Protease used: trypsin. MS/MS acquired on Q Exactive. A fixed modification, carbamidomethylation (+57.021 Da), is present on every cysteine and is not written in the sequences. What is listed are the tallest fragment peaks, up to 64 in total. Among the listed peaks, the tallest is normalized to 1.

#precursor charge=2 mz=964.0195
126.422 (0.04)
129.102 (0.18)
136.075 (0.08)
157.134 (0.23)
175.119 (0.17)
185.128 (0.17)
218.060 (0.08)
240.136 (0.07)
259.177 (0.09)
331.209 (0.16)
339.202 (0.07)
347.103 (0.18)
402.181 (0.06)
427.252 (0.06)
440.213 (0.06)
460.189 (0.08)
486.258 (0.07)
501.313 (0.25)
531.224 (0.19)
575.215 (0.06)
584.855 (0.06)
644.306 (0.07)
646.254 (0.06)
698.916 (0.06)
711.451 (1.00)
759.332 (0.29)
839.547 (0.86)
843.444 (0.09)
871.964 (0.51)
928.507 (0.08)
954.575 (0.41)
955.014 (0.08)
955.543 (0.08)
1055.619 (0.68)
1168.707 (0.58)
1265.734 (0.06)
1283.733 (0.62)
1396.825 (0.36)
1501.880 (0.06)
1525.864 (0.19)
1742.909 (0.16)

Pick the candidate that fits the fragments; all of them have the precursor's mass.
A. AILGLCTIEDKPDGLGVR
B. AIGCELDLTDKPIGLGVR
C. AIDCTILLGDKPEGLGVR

Chosen: B (AIGCELDLTDKPIGLGVR). b and y ions matched to peaks: 7 for A, 22 for B and 8 for C.

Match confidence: confident, 99%
Explained peaks:
m/z 157.134: a2
m/z 175.119: y1
m/z 185.128: b2
m/z 218.060: internal GC
m/z 331.209: y3
m/z 347.103: internal GCE
m/z 402.181: b4
m/z 460.189: internal IGCE
m/z 501.313: y5
m/z 531.224: b5
m/z 584.855: y11 2+
m/z 644.306: b6
m/z 698.916: y13 2+
m/z 711.451: y7
m/z 759.332: b7
m/z 839.547: y8
m/z 843.444: y15 2+
m/z 871.964: y16 2+
m/z 928.507: y17 2+
m/z 954.575: y9
m/z 955.014: precursor-H2O 2+
m/z 1055.619: y10
m/z 1168.707: y11
m/z 1265.734: y12-H2O
m/z 1283.733: y12
m/z 1396.825: y13
m/z 1525.864: y14
m/z 1742.909: y16